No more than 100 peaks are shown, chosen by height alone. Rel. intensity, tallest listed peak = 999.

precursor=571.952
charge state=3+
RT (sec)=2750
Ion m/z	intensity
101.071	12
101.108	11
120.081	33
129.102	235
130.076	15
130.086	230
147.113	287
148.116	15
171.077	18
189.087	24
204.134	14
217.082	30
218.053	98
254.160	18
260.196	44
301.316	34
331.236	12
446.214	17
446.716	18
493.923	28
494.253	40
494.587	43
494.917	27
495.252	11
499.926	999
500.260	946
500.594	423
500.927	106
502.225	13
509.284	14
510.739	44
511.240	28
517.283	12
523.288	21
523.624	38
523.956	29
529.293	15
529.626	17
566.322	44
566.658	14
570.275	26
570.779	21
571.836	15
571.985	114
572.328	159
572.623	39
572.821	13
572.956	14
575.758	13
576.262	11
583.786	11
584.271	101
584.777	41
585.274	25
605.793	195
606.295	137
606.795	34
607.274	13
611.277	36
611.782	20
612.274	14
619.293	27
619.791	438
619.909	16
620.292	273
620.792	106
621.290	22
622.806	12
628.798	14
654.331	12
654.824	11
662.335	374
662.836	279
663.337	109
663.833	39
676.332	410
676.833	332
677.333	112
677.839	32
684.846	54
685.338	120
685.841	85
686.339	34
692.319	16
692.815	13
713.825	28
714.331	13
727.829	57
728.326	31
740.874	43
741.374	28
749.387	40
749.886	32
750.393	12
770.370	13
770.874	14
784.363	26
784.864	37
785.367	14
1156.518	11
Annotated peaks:
- 101.07: immonium Q
- 101.11: immonium K
- 120.08: immonium F
- 129.10: y1-H2O
- 130.09: y1-NH3
- 147.11: y1
- 148.12: y1 isotope
- 189.09: a2
- 217.08: b2
- 260.20: y2
- 331.24: y3
- 499.93: y12(3+)
- 500.26: y12(3+) isotope
- 500.59: y12(3+) 2nd isotope
- 500.93: y12(3+) 3rd isotope
- 622.81: y10(2+)
- 692.32: b11(2+)
- 692.82: b11(2+) isotope
- 727.83: b12(2+)
- 728.33: b12(2+) isotope
- 740.87: y12-NH3(2+)
- 741.37: y12-NH3(2+) isotope
- 749.39: y12(2+)
- 749.89: y12(2+) isotope
- 750.39: y12(2+) 2nd isotope
- 784.36: b13(2+)
- 784.86: b13(2+) isotope
- 785.37: b13(2+) 2nd isotope
Best match: TDPRYSCQREFALK
Probability correct: 90%
Molecular formula: C74H116N22O23S; Theoretical neutral mass: 1712.8304 Da; Explained intensity: 44%; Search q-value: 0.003; Precursor neutral mass: 1712.834 Da

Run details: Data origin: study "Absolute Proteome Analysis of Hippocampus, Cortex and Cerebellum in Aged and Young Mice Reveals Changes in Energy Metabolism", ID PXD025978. The biological material was derived from Mus musculus. Sample conditions: strain: C57BL/10J; extract: SDS lysate, MED FASP LysC and trypsin digest. Enzyme used for proteolysis: trypsin. Recorded with HCD fragmentation (instrument: Q Exactive HF).